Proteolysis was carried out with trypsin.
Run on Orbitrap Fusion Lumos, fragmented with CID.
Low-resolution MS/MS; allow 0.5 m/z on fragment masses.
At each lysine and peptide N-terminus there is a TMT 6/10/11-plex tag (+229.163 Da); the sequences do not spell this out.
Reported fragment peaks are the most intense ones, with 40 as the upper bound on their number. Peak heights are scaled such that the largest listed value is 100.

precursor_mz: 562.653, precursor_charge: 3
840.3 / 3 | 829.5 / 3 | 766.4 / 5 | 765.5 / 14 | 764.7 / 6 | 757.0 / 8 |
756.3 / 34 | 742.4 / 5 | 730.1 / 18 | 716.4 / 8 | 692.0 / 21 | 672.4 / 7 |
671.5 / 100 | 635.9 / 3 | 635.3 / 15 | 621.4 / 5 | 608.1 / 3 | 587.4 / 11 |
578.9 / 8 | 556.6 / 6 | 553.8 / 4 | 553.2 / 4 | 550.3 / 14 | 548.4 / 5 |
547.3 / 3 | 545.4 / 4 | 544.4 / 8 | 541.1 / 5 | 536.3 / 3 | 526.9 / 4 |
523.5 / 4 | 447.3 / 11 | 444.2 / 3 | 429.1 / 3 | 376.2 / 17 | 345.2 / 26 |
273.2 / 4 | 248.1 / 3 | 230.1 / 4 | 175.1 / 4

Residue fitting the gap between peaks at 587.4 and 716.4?
The spacing comes out at 129.0. That corresponds to glutamate (E), residue mass 129.0.

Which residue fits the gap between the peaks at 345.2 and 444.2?
That is a gap of 99.0, so it matches valine (V) (residue mass 99.1).

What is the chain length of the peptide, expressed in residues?
Number of residues: 12.

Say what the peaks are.
y1 175.1
y5 587.4
y6 716.4
y7 829.5
y11^2 671.5
b1 345.2
b2 444.2
b7^2 550.3
b8^2 578.9
b9^2 635.3
b10^2 692.0
b11^2 756.3
b5-NH3 840.3

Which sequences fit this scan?
DVREQLEGLLER (very strong)

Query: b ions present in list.
b1, b2, b7, b8, b9, b10 and b11.

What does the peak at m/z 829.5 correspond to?
m/z 829.5 is identified as y7, representing the last 7 residues (LEGLLER), charge 1+.

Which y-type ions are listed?
y1, y5, y6, y7 and y11.